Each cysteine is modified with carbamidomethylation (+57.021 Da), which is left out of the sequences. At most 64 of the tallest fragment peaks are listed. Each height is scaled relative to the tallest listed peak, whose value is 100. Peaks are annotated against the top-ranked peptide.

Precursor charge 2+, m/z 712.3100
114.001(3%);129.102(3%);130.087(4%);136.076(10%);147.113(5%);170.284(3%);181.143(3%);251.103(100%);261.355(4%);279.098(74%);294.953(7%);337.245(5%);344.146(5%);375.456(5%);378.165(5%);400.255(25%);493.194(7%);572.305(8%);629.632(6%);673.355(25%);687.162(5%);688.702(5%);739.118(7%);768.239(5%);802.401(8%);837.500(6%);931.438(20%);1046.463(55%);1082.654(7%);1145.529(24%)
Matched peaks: y1 147.113 | y4 400.255 | y6 572.305 | y7 673.355 | y8 802.401 | y9 931.438 | y10 1046.463 | y11 1145.529 | b2 279.098 | b3 378.165 | b4 493.194 | y1-H2O 129.102 | y1-NH3 130.087 | a2 251.103 | VDE internal 344.146 | immonium Y 136.076
Possible identities: {"DYVDEQ[+0.9840]TGDGPVK": 0.90}
Explained intensity: 84%; From protein: Syndetin (VPS50, Q96JG6); Position in protein: 570-582; Taxon: Homo sapiens; Residues whose order the peaks leave open: D1-Y2, G8-D9, G10-V12

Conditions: The sample material stems from Homo sapiens. Proteins were digested with trypsin. Tandem mass spectra were obtained by HCD.